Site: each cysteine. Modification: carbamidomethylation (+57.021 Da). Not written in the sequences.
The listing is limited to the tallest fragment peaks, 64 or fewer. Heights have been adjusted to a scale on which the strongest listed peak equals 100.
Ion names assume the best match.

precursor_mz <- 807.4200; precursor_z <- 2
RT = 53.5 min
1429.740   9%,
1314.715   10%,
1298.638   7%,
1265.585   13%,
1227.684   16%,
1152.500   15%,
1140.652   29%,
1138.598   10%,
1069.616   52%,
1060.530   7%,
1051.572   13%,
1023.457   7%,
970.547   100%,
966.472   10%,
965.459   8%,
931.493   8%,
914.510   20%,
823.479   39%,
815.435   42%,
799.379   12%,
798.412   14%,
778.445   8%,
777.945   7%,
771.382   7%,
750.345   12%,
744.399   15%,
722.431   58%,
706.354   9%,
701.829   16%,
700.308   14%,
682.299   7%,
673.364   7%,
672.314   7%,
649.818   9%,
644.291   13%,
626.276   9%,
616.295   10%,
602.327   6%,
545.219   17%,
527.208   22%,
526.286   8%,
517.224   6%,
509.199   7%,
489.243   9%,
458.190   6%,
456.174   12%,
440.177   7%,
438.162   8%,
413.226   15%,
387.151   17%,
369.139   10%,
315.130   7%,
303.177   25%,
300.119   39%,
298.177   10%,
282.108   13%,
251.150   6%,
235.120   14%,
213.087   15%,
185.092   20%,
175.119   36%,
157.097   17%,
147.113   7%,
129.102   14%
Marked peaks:
| m/z | ion |
|---|---|
| 175.119 | y1 +R |
| 413.226 | y3 +TH |
| 722.431 | y6 +PLV |
| 823.479 | y7 +T |
| 970.547 | y8 +F |
| 1069.616 | y9 +V |
| 1140.652 | y10 +A |
| 1227.684 | y11 +S |
| 1314.715 | y12 +S |
| 1429.740 | y13 +D |
| 185.092 | b2 +SP |
| 300.119 | b3 +D |
| 387.151 | b4 +S |
| 545.219 | b6 +SA |
| 644.291 | b7 +V |
| 282.108 | b3-18 |
| 369.139 | b4-18 |
| 456.174 | b5-18 |
| 527.208 | b6-18 |
| 626.276 | b7-18 |
| 157.097 | a2 |
| 517.224 | a6 |
| 616.295 | a7 |
| 798.412 | prec-18(2+) |
| 213.087 | internal PD |
| 458.190 | internal PDSSA |
Top hit: SPDSSAVFTPLVTHR
P(correct): 99%
Alternatives: none in contention
Molecular formula: C71H112N20O23 | Calculated monoisotopic mass: 1612.8209 Da | Error: +2.8 ppm | Intensity explained: 59% | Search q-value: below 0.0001 | Protein's organism: Myxococcus xanthus

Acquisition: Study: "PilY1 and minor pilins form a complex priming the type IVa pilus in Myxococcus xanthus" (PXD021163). organism=Myxococcus xanthus DK 1622. Recorded for this sample: strain: DK1622 derivative. The peptides come from proteins digested with trypsin. Spectra from Q Exactive.